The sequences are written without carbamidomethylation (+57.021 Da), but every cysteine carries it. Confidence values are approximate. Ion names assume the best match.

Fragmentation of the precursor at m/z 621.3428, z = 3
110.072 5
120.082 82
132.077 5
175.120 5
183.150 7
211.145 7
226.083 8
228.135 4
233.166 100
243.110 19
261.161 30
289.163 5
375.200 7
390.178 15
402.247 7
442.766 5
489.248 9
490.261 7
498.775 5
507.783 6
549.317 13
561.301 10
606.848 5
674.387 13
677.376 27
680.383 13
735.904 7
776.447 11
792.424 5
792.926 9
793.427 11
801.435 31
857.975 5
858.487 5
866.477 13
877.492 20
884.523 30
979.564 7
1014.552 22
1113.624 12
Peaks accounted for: 175.120 y1 +R, 289.163 y2 +N, 402.247 y3 +L, 549.317 y4 +F, 677.376 y5 +Q, 776.447 y6 +V, 877.492 y7 +T, 1014.552 y8 +H, 507.783 y8²⁺, 1113.624 y9 +V, 606.848 y10²⁺ +V, 680.383 y11²⁺ +F, 801.435 y13²⁺ +NQ, 857.975 y14²⁺ +L, 261.161 b2 +FL, 375.200 b3 +N, 498.775 y8-H2O²⁺, 735.904 y12-NH3²⁺, 792.424 y13-H2O²⁺, 792.926 y13-NH3²⁺, 233.166 a2, 228.135 int LN, 243.110 int NQ, 390.178 int NQF, 489.248 int NQFV, 110.072 immonium H, 120.082 immonium F, 793.427 y13-NH3²⁺ 13C
Top hit: FLNQFVVHTVQFLNR - secure
Modifications: none
Calculated monoisotopic mass: 1860.9999 Da
Mass error: +3.6 ppm
Share of listed intensity explained: 81%
Taxon: Homo sapiens
Measured neutral mass: 1861.007 Da
Order not fixed by the main ion series: none

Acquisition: Sample species: Homo sapiens. Precursors were fragmented using HCD.